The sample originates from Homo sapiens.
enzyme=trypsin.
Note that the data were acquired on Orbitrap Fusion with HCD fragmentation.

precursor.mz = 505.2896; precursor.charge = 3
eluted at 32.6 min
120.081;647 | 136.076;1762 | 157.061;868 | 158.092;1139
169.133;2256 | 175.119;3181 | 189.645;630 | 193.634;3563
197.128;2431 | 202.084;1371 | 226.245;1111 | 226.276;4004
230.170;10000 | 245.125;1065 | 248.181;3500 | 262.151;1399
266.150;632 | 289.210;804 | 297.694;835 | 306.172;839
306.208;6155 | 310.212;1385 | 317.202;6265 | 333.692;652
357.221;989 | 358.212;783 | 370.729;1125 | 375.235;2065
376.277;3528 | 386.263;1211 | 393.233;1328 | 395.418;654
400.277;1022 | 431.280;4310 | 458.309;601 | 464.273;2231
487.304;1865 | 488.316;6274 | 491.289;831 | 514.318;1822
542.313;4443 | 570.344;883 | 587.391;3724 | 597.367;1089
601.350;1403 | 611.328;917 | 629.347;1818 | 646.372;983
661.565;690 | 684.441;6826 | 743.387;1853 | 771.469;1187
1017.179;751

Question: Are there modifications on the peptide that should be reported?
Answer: Yes. The peptide carries the following: a TMT 6/10/11-plex tag on the N-terminus.

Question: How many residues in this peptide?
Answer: 12 residues in total.

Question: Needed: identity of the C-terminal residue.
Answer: Arginine, i.e. R.

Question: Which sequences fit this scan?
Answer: [TMT6plex]-SPQSNSPVLLSR
How sure: firm, 99%

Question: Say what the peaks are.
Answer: 230.170: cleaved tag, 684.441: y6, 488.316: y4, 317.202: b1, 542.313: b3, 587.391: y5, 175.119: y1, 197.128: internal-PV, 169.133: internal-PV-28, 375.235: y3, 743.387: b5, 514.318: a3, 629.347: b4, 601.350: a4, 262.151: y2, 310.212: internal-PVL, 202.084: internal-SN, 386.263: a2, 771.469: y7, 158.092: y1-17, 245.125: y2-17, 357.221: y3-18, 611.328: b4-18, 289.210: a1, 358.212: y3-17

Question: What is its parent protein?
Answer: Abasic site processing protein HMCES (HMCES, Q96FZ2), residues 45 to 56.

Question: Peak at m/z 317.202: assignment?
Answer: mz=317.202; ion=b1; description=the first residue (S), charge 1+

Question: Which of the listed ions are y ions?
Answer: y1, y2, y3, y4, y5, y6 and y7.